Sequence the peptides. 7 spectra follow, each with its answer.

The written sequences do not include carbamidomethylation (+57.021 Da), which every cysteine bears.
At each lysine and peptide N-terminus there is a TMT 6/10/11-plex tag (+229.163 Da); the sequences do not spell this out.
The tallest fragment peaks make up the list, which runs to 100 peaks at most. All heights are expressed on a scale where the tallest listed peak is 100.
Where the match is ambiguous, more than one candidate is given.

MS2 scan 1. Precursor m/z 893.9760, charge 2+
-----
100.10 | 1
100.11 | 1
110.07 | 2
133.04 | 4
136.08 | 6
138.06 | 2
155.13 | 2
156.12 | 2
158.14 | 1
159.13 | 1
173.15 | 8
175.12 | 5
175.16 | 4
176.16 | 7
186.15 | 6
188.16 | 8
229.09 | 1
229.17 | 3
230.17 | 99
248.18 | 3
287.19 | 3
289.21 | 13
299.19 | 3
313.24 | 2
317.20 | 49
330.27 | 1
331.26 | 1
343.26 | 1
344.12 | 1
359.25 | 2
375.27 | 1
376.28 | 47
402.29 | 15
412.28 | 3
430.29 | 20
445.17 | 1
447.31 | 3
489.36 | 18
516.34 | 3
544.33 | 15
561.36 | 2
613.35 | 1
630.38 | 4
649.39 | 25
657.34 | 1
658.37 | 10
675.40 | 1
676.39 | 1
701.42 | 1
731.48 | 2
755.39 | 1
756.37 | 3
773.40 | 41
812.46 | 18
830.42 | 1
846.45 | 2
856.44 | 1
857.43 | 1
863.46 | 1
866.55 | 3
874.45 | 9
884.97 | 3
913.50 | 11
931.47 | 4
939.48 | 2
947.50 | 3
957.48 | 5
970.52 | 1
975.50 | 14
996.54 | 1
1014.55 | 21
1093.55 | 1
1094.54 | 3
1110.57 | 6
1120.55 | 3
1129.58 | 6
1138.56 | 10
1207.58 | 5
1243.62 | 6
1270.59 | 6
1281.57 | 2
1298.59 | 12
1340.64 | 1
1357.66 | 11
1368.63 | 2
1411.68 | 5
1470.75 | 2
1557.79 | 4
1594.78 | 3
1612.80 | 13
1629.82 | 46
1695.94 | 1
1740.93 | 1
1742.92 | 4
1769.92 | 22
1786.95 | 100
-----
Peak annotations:
- 376.28: y1
- 489.36: y2
- 649.39: y3
- 812.46: y4
- 913.50: y5
- 1014.55: y6
- 1129.58: y7
- 1243.62: y8
- 1357.66: y9
- 1470.75: y10
- 317.20: b1
- 430.29: b2
- 544.33: b3
- 658.37: b4
- 773.40: b5
- 874.45: b6
- 975.50: b7
- 1138.56: b8
- 1298.59: b9
- 1411.68: b10
- 359.25: y1-NH3
- 996.54: y6-H2O
- 1340.64: y9-NH3
- 412.28: b2-H2O
- 755.39: b5-H2O
- 756.37: b5-NH3
- 856.44: b6-H2O
- 857.43: b6-NH3
- 957.48: b7-H2O
- 1120.55: b8-H2O
- 1281.57: b9-NH3
- 289.21: a1
- 402.29: a2
- 516.34: a3
- 630.38: a4
- 846.45: a6
- 947.50: a7
- 1110.57: a8
- 1270.59: a9
- 884.97: p-H2O(2+)
- 1786.95: p
- 229.09: int. NN
- 344.12: int. NND
- 445.17: int. NNDT
- 133.04: C(cam) immonium
- 136.08: Y immonium
- 230.17: cleaved tag
Interpretation: SINNDTTYCIK
Confidence: 99%
Theoretical neutral mass: 1785.9337 Da; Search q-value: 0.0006

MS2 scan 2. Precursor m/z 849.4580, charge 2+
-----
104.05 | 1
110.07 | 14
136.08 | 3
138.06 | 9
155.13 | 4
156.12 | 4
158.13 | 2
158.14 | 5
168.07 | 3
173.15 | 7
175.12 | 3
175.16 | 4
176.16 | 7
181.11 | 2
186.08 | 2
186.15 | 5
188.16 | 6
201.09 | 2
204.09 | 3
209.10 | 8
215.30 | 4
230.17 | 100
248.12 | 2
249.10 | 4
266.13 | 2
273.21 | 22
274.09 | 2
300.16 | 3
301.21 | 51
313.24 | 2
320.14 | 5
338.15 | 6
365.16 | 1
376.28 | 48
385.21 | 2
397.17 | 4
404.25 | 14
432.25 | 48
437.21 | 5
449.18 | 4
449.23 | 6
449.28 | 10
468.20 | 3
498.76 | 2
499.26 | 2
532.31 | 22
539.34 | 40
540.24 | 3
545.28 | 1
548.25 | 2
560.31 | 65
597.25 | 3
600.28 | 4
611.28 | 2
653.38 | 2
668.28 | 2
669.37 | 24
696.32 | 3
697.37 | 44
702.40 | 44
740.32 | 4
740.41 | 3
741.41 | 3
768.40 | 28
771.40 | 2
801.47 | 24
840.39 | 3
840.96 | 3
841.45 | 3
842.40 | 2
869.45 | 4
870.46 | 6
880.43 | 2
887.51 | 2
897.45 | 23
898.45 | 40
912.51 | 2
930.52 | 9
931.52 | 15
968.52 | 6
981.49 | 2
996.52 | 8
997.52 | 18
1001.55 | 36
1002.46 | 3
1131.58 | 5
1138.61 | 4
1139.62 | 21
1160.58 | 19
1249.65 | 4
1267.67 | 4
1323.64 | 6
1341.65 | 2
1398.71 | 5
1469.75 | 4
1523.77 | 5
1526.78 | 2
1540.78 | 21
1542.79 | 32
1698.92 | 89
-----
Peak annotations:
- 376.28: y1
- 539.34: y2
- 702.40: y3
- 801.47: y4
- 930.52: y5
- 1001.55: y6
- 1138.61: y7
- 301.21: b1
- 432.25: b2
- 560.31: b3
- 697.37: b4
- 768.40: b5
- 897.45: b6
- 449.23: b6(2+)
- 996.52: b7
- 498.76: b7(2+)
- 912.51: y5-H2O
- 1249.65: y8-NH3
- 880.43: b6-NH3
- 273.21: a1
- 404.25: a2
- 532.31: a3
- 669.37: a4
- 740.41: a5
- 869.45: a6
- 968.52: a7
- 181.11: int. HA-CO
- 201.09: int. AE
- 209.10: int. HA
- 266.13: int. QH
- 300.16: int. AEV
- 320.14: int. HAE-H2O
- 338.15: int. HAE
- 397.17: int. MQH
- 437.21: int. HAEV
- 468.20: int. MQHA
- 104.05: M immonium
- 110.07: H immonium
- 136.08: Y immonium
- 230.17: cleaved tag
Interpretation: AMQHAEVYYK
Confidence: 99%
Theoretical neutral mass: 1696.9013 Da; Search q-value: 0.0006

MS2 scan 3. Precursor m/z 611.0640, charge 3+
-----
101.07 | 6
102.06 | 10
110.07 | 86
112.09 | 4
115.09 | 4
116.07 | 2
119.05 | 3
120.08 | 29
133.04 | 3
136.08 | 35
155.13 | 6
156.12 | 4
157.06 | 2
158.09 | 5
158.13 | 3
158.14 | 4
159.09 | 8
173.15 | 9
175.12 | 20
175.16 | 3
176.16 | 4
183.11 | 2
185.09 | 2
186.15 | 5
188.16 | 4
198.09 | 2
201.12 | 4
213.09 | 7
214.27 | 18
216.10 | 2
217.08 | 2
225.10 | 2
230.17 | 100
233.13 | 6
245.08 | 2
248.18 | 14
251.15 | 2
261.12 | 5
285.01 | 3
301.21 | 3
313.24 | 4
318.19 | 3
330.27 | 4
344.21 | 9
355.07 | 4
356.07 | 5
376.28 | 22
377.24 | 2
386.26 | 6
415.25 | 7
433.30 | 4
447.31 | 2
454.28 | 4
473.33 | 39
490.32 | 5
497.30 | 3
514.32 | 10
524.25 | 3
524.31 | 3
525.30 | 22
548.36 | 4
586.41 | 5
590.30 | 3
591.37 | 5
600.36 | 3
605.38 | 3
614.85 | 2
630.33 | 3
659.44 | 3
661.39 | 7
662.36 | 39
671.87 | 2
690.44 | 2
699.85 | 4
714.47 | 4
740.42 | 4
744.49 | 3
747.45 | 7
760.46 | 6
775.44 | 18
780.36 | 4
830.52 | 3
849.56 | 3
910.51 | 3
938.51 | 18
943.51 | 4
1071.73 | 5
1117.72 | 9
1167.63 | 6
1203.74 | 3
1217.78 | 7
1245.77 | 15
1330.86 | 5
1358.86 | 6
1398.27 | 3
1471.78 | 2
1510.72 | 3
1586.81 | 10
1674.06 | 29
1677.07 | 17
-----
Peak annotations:
- 376.28: y1
- 473.33: y2
- 586.41: y3
- 714.47: y4
- 1071.73: y5
- 659.44: y7(2+)
- 744.49: y9(2+)
- 344.21: b1
- 415.25: b2
- 514.32: b3
- 661.39: b4
- 760.46: b5
- 1117.72: b6
- 1245.77: b7
- 1358.86: b8
- 1217.78: a7
- 1330.86: a8
- 101.07: Q immonium
- 120.08: F immonium
- 230.17: cleaved tag
Interpretation: NAVFVKQLPK
Confidence: 99%
Theoretical neutral mass: 1830.1700 Da; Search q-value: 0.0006

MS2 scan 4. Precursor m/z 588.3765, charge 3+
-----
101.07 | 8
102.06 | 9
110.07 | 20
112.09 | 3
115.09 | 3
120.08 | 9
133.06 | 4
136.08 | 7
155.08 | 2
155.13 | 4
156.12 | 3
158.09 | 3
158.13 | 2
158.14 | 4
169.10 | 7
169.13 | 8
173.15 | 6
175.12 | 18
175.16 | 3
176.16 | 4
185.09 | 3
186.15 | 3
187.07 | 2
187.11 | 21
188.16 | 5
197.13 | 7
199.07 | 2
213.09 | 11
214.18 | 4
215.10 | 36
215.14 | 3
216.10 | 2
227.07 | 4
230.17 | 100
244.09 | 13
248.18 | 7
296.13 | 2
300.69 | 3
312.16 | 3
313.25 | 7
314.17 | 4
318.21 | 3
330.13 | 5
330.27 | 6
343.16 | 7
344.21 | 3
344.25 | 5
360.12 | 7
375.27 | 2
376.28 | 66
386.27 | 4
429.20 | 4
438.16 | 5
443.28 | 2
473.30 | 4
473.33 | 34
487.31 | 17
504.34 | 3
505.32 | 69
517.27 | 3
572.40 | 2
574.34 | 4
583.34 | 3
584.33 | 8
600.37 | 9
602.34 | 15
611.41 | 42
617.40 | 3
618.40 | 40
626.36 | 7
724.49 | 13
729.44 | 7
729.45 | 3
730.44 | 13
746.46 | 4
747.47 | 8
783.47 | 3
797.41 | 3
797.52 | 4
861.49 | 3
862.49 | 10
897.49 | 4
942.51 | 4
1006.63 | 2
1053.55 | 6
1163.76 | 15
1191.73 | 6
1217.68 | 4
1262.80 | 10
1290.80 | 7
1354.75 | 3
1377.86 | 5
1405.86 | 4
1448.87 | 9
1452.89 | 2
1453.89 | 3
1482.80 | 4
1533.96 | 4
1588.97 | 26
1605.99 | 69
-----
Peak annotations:
- 376.28: y1
- 473.33: y2
- 572.40: y3
- 1163.76: y6
- 1377.86: y8
- 386.27: b1
- 600.37: b3
- 300.69: b3(2+)
- 1191.73: b6
- 1290.80: b7
- 583.34: b3-NH3
- 1262.80: a7
- 112.09: R-NH3 immonium
- 120.08: F immonium
- 230.17: cleaved tag
Interpretation: RVDFSKVPK
Confidence: 98%
Theoretical neutral mass: 1762.1074 Da; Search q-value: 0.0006

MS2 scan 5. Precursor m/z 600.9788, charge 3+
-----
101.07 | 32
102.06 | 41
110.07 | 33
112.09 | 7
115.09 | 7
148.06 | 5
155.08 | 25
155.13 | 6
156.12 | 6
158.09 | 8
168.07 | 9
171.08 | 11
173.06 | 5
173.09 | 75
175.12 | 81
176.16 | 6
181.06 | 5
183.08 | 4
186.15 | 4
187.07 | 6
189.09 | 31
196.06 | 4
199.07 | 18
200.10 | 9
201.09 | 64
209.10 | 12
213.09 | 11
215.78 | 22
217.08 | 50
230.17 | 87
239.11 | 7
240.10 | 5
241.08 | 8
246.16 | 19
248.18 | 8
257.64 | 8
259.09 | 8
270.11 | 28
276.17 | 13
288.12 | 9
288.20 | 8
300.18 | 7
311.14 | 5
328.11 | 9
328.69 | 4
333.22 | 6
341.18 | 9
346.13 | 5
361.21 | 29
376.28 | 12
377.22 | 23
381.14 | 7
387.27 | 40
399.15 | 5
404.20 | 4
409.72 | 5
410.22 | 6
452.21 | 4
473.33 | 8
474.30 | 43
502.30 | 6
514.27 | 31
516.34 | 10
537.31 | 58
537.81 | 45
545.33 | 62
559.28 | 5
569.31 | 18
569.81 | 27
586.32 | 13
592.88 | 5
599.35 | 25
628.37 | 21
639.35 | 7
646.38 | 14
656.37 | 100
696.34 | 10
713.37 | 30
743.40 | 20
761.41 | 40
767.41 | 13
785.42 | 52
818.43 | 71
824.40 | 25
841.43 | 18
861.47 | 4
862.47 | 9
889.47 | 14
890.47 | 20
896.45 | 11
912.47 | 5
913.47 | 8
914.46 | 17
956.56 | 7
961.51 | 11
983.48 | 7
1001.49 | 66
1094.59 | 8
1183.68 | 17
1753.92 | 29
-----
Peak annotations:
- 175.12: y1
- 276.17: y2
- 377.22: y3
- 514.27: y4
- 257.64: y4(2+)
- 713.37: y6
- 841.43: y7
- 912.47: y8
- 361.21: b1
- 474.30: b2
- 545.33: b3
- 646.38: b4
- 761.41: b5
- 818.43: b6
- 889.47: b7
- 158.09: y1-NH3
- 696.34: y6-NH3
- 824.40: y7-NH3
- 628.37: b4-H2O
- 743.40: b5-H2O
- 333.22: a1
- 861.47: a7
- 200.10: int. GAA
- 270.11: int. ATD-H2O
- 288.12: int. ATD
- 101.07: Q immonium
- 110.07: H immonium
- 112.09: R-NH3 immonium
- 230.17: cleaved tag
Interpretation: MLATDGAAQQAHTTR
Confidence: 99%
Theoretical neutral mass: 1799.9151 Da; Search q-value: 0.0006

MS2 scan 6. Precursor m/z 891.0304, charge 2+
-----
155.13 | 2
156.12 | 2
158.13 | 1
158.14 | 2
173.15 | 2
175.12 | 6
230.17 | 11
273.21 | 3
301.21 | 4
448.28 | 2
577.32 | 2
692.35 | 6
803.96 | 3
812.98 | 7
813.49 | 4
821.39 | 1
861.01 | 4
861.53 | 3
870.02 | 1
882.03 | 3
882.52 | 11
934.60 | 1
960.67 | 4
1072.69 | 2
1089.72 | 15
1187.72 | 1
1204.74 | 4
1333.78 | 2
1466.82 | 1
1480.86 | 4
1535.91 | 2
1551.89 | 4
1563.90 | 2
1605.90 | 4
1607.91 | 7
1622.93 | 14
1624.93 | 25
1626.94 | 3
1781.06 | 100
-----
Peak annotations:
- 175.12: y1
- 960.67: y4
- 1089.72: y5
- 1204.74: y6
- 1333.78: y7
- 1480.86: y8
- 301.21: b1
- 448.28: b2
- 577.32: b3
- 692.35: b4
- 821.39: b5
- 1535.91: b7
- 1072.69: y5-NH3
- 1187.72: y6-NH3
- 273.21: a1
- 882.03: p-H2O(2+)
- 882.52: p-NH3(2+)
- 1781.06: p
- 230.17: cleaved tag
Interpretation: AFEDEKKAR
Confidence: 99%
Theoretical neutral mass: 1780.0452 Da; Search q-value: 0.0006

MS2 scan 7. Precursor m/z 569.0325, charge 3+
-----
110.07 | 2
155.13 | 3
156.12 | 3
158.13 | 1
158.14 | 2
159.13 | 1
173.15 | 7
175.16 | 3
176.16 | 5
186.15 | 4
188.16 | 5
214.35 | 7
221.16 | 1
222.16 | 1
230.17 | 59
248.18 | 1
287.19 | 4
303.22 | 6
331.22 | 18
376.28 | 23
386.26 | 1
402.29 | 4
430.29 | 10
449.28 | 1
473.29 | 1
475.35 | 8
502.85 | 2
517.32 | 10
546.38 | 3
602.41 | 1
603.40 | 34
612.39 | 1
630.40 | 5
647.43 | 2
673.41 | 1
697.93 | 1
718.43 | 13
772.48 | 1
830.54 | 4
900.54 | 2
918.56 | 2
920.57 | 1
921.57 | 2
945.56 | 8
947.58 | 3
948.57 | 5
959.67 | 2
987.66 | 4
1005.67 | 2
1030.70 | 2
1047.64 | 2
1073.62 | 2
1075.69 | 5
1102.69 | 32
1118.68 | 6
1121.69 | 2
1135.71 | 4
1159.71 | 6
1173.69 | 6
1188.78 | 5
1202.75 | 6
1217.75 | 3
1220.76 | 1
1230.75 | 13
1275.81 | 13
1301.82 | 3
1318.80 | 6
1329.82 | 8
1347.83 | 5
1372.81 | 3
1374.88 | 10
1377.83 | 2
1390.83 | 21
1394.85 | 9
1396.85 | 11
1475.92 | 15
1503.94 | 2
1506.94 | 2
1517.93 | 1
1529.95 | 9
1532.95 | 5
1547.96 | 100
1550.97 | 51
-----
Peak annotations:
- 376.28: y1
- 475.35: y2
- 546.38: y3
- 603.40: y4
- 718.43: y5
- 1075.69: y6
- 1188.78: y7
- 1275.81: y8
- 1374.88: y9
- 331.22: b1
- 430.29: b2
- 517.32: b3
- 630.40: b4
- 987.66: b5
- 1102.69: b6
- 1159.71: b7
- 1230.75: b8
- 1329.82: b9
- 612.39: b4-H2O
- 303.22: a1
- 402.29: a2
- 602.41: a4
- 959.67: a5
- 1202.75: a8
- 1301.82: a9
- 673.41: int. SLKD
- 230.17: cleaved tag
Interpretation: TVSLKDGAVK
Confidence: 99%
Theoretical neutral mass: 1704.0754 Da; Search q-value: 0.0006

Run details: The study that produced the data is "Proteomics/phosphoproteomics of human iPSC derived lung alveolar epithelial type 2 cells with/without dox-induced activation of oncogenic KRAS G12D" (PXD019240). Sampled organism(s): Homo sapiens. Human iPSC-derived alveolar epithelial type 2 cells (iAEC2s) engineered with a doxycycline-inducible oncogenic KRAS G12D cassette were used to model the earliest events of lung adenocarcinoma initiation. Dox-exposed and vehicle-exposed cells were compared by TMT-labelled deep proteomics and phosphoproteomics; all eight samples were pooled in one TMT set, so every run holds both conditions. Proteolysis: trypsin. Source instrument: Q Exactive HF-X. Fragment peaks have been charge-reduced to 1+ wherever their charge could be determined.